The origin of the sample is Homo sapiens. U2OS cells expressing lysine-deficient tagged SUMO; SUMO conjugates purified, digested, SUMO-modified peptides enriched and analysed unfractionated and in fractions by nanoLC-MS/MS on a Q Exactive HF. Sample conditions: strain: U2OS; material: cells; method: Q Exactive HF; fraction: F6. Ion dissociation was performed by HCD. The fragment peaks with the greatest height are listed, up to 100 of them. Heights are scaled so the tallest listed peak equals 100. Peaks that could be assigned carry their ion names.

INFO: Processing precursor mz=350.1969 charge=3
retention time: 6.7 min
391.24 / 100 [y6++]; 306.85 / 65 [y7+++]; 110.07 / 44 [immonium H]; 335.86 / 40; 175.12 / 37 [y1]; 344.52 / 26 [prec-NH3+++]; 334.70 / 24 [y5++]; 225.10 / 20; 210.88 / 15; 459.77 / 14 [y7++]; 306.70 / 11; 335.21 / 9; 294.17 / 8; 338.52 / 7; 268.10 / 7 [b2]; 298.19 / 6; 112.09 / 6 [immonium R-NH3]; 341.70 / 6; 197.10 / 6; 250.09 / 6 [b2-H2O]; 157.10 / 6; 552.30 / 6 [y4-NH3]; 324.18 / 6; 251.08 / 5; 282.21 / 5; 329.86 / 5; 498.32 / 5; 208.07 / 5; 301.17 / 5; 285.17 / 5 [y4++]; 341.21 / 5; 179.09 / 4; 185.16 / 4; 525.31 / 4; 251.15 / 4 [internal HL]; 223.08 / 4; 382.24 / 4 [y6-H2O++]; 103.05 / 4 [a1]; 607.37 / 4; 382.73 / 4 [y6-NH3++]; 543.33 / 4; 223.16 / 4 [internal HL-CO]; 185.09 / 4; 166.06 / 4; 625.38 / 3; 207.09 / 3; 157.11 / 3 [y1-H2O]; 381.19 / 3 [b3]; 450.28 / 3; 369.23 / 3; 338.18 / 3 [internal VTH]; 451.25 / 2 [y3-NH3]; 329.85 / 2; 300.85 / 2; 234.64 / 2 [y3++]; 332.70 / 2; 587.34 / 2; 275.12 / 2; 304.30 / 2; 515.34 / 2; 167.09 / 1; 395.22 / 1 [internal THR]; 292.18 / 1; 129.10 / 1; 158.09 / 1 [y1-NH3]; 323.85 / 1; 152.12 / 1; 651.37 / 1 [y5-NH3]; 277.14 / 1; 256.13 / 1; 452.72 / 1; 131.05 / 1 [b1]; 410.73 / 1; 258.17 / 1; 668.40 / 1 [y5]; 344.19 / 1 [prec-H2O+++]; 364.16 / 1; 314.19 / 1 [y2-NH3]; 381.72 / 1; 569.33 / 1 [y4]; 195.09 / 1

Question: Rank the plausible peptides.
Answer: [+43.0058]-SHLVTHRR, probability 99%